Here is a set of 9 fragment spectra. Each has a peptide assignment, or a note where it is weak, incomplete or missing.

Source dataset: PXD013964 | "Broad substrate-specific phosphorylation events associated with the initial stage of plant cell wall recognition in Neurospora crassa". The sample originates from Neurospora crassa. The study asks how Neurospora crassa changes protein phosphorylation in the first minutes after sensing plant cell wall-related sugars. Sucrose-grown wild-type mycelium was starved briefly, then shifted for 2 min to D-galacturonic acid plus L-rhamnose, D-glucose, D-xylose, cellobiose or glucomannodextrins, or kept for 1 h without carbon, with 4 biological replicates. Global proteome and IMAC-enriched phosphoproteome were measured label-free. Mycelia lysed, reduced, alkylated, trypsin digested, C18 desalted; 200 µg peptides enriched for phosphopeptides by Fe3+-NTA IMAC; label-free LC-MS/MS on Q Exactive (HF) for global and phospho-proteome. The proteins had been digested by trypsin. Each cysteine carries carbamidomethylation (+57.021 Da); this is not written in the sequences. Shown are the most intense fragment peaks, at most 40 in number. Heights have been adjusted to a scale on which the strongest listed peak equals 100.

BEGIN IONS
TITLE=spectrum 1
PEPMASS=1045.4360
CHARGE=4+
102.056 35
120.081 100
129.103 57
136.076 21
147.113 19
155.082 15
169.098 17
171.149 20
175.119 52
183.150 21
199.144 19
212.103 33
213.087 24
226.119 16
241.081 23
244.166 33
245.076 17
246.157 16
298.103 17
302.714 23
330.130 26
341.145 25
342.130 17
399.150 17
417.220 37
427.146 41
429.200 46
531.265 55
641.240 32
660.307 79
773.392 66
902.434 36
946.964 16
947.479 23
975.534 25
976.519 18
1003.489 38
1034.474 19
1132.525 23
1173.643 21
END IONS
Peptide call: GVFGPLKFEPTPN[Deamidated]ES[Phospho]AEDMEEEDESEAETEIENGNAR picked at isotope +1 45%; GVFGPLKFEPTPNESAEDMEEEDES[Phospho]EAETEIENGNAR picked at isotope +2 15%; GVFGPLKFEPTPNES[Phospho]AEDMEEEDESEAETEIENGNAR picked at isotope +2 15%; GVFGPLKFEPT[Phospho]PNESAEDMEEEDESEAETEIENGNAR picked at isotope +2 10%
Protein match: LisH domain-containing protein (NCU06838, Q1K8X0)
Peaks accounted for under the best match:
102.056 → immonium E
120.081 → immonium F
129.103 → a2
155.082 → int GP
175.119 → y1
213.087 → int PN[Deamidated]
245.076 → int N[Deamidated]E
246.157 → y2
330.130 → int EAE
342.130 → int PN[Deamidated]E
417.220 → y4
531.265 → y5
660.307 → y6
773.392 → y7
902.434 → y8
975.534 → b9
1003.489 → y9
1132.525 → y10
1173.643 → b11

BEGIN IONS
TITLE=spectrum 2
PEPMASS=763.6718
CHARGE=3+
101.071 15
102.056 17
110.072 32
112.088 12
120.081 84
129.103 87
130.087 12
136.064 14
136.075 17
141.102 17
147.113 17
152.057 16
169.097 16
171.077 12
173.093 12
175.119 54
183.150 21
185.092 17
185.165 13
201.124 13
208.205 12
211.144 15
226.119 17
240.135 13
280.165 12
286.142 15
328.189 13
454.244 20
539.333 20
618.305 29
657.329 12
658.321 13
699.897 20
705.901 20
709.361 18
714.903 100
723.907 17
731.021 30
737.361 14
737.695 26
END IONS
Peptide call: no confident match

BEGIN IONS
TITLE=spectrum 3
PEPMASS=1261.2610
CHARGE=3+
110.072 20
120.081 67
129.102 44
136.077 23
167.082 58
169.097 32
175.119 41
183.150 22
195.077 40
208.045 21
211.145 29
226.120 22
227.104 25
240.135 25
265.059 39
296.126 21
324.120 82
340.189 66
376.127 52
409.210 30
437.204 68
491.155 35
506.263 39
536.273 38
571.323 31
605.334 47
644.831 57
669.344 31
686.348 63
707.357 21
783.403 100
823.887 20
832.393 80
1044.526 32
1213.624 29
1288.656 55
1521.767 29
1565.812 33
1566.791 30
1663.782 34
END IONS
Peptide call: TAPS[Phospho]PELVAQPLESIEIFDPPT[Phospho]PEAQRPSTTSSK picked at isotope +1 40%; TAPSPELVAQPLES[Phospho]IEIFDPPT[Phospho]PEAQRPSTTSSK picked at isotope +1 10%; T[Phospho]APSPELVAQPLESIEIFDPPT[Phospho]PEAQRPSTTSSK picked at isotope +1 10%
Too few site-determining ions to place the modification firmly.
Peaks accounted for under the best match:
120.081 → immonium F
129.102 → y1-H2O
340.189 → int PEL
376.127 → int PPT[Phospho]
491.155 → int PS[Phospho]PE
644.831 → y12^2
669.344 → int PLESIE
686.348 → y13-H3PO4^2
707.357 → y7
783.403 → y15-H3PO4^2
823.887 → y15-NH3^2
832.393 → y15^2
1288.656 → y12
1565.812 → y15-H3PO4
1663.782 → y15

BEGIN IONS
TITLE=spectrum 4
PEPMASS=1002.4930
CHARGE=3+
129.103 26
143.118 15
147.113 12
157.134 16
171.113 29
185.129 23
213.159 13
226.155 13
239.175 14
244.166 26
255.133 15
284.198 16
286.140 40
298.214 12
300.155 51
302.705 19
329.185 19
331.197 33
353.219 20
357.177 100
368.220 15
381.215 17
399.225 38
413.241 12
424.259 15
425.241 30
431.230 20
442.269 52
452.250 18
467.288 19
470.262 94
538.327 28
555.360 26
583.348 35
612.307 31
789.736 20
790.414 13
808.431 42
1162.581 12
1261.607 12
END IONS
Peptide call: LGLDAILGQSSTAVSNTDGKTS[Phospho]PVGSHSPK picked at isotope +1 75%; LGLDAILGQSSTAVSNTDGKT[Phospho]SPVGSHSPK picked at isotope +1 10%
Too few site-determining ions to place the modification firmly.
Protein match: Mannose-1-phosphate guanyltransferase (NCU03548, Q1K4M0)
Peaks accounted for under the best match:
129.103 → y1-H2O
143.118 → a2
147.113 → y1
157.134 → int AI-CO
171.113 → b2
185.129 → int AI
226.155 → y2-H2O
244.166 → y2
284.198 → b3
286.140 → int GLD
298.214 → int AIL
300.155 → int LDA
331.197 → y3
357.177 → int GLDA
381.215 → b4-H2O
399.225 → b4
413.241 → int LDAI
442.269 → a5
452.250 → b5-H2O
470.262 → b5
583.348 → b6
612.307 → y6
790.414 → y8-H2O
808.431 → y8
1162.581 → y24-H3PO4^2
1261.607 → y12

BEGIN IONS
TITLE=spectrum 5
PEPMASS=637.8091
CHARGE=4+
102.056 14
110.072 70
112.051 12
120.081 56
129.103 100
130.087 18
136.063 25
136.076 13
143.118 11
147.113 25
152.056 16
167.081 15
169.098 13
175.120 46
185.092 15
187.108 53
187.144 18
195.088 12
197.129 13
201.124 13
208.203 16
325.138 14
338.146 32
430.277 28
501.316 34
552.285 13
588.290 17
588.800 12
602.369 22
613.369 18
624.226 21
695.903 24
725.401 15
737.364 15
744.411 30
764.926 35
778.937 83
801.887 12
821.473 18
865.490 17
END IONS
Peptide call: HGDGSTS[Phospho]PSIAVRPSVDTTTAALAR picked at isotope +1 60%; HGDGS[Phospho]TSPSIAVRPSVDTTTAALAR picked at isotope +1 15%; HGDGST[Phospho]SPSIAVRPSVDTTTAALAR picked at isotope +1 10%
Too few site-determining ions to place the modification firmly.
Protein match: 1-phosphatidylinositol-3-phosphate 5-kinase (NCU02083, Q7SEY1)
Peaks accounted for under the best match:
110.072 → immonium H
175.120 → y1
195.088 → b2
430.277 → y4
501.316 → y5
602.369 → y6
764.926 → y15^2
821.473 → y16^2

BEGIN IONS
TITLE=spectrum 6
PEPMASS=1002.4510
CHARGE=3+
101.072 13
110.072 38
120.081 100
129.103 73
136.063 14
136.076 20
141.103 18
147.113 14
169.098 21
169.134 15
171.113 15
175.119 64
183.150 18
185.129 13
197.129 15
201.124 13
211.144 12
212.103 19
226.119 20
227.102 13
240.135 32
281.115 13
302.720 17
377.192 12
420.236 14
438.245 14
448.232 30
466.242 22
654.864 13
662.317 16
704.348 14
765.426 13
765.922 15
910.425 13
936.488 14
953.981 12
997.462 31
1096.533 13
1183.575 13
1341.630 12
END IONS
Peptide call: IGSHAPEFS[Phospho]DVEKDAGTSVSTFGSVEDR picked at isotope +1 65%; IGS[Phospho]HAPEFSDVEKDAGTSVSTFGSVEDR picked at isotope +1 20%
Too few site-determining ions to place the modification firmly.
Protein match: Nuclear pore protein (NCU01702, Q7RVQ2)
Peaks accounted for under the best match:
110.072 → immonium H
120.081 → immonium F
141.103 → int AP-CO
169.098 → int AP
171.113 → b2
175.119 → y1
227.102 → int PE
240.135 → b3-H2O
377.192 → b4-H2O
438.245 → a5
448.232 → b5-H2O
466.242 → b5
662.317 → y6
910.425 → y8
997.462 → y9
1096.533 → y10
1183.575 → y11
1341.630 → y13

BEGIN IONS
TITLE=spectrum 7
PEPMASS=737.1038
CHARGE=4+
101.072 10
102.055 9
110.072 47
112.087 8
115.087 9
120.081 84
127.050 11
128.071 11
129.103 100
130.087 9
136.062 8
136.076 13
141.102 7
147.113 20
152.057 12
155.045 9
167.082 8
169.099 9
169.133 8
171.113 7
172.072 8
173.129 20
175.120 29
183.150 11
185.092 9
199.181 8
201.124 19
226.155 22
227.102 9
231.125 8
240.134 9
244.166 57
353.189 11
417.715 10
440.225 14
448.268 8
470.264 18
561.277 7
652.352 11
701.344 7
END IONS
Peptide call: RVS[Phospho]DHKEESAQVSQKPKPS[Phospho]PVPEPK picked at isotope +1 35%; RVS[Phospho]DHKEESAQVS[Phospho]QKPKPSPVPEPK picked at isotope +1 20%; RVS[Phospho]DHKEES[Phospho]AQVSQKPKPSPVPEPK picked at isotope +1 10%
Too few site-determining ions to place the modification firmly.
Peaks accounted for under the best match:
101.072 → immonium Q
102.055 → immonium E
110.072 → immonium H
112.087 → immonium R-NH3
120.081 → b2-NH3^2
129.103 → y1-H2O
130.087 → y1-NH3
147.113 → y1
226.155 → y2-H2O
244.166 → y2
353.189 → b6-H3PO4^2
417.715 → b7-H3PO4^2
440.225 → b4-H3PO4
470.264 → y4
561.277 → b10-H3PO4^2

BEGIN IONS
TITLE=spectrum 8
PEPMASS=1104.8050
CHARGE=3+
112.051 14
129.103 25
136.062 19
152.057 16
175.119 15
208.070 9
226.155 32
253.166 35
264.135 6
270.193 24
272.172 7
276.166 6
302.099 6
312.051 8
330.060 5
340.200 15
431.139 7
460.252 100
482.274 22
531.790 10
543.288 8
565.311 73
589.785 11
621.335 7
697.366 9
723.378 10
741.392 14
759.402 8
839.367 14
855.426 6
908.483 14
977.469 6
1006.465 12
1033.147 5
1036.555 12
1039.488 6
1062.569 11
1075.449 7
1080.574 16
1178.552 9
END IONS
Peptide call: IRPDT[Phospho]PEADVEADDEADDVPKNPTT[Phospho]PSTR picked at isotope +1 85%
Modifications: phosphorylation on T5 and phosphorylation on T25
Cleavages seen: 8 of 28
Protein match: Inner centromere protein ARK-binding domain-containing protein (NCU05211, Q7S9C3)
Order taken from the database: I1-R2, P3-D4, T5-D9, V10-V19, P20-N22, P23-T25, P26-S27
Peaks accounted for:
175.119 → y1
226.155 → int PK
253.166 → b2-NH3
270.193 → b2
276.166 → y2
302.099 → int ADD
340.200 → int PKN
431.139 → int EADD
460.252 → y4
482.274 → b4
543.288 → y5-H3PO4
565.311 → b5-H3PO4
589.785 → y10^2
741.392 → y7-H3PO4
839.367 → y7
855.426 → y8-H3PO4
977.469 → b9-H3PO4
1075.449 → b9
1080.574 → y10-H3PO4
1178.552 → y10

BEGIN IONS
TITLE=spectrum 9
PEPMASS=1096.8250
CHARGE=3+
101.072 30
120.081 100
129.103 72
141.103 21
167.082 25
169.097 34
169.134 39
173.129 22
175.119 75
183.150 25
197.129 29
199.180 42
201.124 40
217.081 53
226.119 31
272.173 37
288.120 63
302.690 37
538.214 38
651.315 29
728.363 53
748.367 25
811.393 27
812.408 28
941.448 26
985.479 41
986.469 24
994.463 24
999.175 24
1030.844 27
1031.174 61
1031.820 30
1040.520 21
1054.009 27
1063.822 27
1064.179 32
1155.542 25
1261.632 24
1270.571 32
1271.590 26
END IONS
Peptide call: SEAIASSRNS[Phospho]PLSMLS[Phospho]PKDDVETNFAFGR picked at isotope +2 40%; SEAIAS[Phospho]SRNSPLSMLS[Phospho]PKDDVETNFAFGR picked at isotope +2 20%; SEAIASSRNS[Phospho]PLS[Phospho]MLSPKDDVETNFAFGR picked at isotope +2 10%; SEAIASS[Phospho]RNSPLSMLS[Phospho]PKDDVETNFAFGR picked at isotope +2 5%
Too few site-determining ions to place the modification firmly.
Peaks accounted for under the best match:
120.081 → immonium F
175.119 → y1
217.081 → b2
288.120 → b3
748.367 → y13^2
812.408 → y7
941.448 → y8
985.479 → b10-H3PO4
1040.520 → y9
1155.542 → y10
1270.571 → y11